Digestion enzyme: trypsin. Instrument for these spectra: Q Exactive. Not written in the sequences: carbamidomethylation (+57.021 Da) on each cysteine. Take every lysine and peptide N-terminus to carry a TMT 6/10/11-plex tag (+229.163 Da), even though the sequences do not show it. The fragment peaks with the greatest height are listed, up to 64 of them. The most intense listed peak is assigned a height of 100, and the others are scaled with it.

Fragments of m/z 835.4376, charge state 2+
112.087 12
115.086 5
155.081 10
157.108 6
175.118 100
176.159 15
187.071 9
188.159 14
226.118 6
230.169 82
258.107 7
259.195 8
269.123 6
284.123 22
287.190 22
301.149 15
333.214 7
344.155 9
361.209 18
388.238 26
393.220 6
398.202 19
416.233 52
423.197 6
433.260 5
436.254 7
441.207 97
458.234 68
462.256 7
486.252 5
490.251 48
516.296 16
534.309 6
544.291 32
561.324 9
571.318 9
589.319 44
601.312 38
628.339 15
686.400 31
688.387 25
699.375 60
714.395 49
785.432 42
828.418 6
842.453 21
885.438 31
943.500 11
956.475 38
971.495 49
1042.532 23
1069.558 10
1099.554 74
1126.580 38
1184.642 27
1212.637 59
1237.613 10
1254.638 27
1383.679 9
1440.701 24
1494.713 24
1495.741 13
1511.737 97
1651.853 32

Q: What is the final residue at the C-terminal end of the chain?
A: Arginine (R).

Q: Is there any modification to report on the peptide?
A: No modifications to list.

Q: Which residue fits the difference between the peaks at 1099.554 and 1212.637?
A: Delta = 113.083; match: leucine or isoleucine (L/I) (residue mass 113.084).

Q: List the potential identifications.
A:
* GEQGLAGEAGLPGER, confident, 99%

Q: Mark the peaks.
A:
- 112.087: imm(R-NH3)
- 155.081: int. PG
- 157.108: y1-H2O
- 175.118: y1
- 187.071: int. GE
- 230.169: intact tag
- 258.107: int. EQ
- 259.195: a1
- 284.123: int. PGE
- 287.190: b1
- 344.155: y3-NH3
- 388.238: a2
- 416.233: b2
- 441.207: y4-NH3
- 458.234: y4
- 516.296: a3
- 544.291: b3
- 571.318: y5
- 601.312: b4
- 628.339: y6
- 686.400: a5
- 699.375: y7
- 714.395: b5
- 785.432: b6
- 828.418: y8
- 842.453: b7
- 885.438: y9
- 943.500: a8
- 956.475: y10
- 971.495: b8
- 1042.532: b9
- 1069.558: y11
- 1099.554: b10
- 1126.580: y12
- 1184.642: a11
- 1212.637: b11
- 1237.613: y13-NH3
- 1254.638: y13
- 1383.679: y14
- 1495.741: b14

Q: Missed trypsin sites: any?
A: Missed sites: 0.

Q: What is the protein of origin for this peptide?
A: Laminin G domain-containing protein (NEMVEDRAFT_v1g205490, A7S1U8), residues 466 to 480.

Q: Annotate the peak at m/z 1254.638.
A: Peak at m/z 1254.638, assigned y13: the last 13 residues (QGLAGEAGLPGER), charge 1+.

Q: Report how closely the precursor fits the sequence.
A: Since the calculated m/z is 835.4390, the error works out to -1.6 ppm.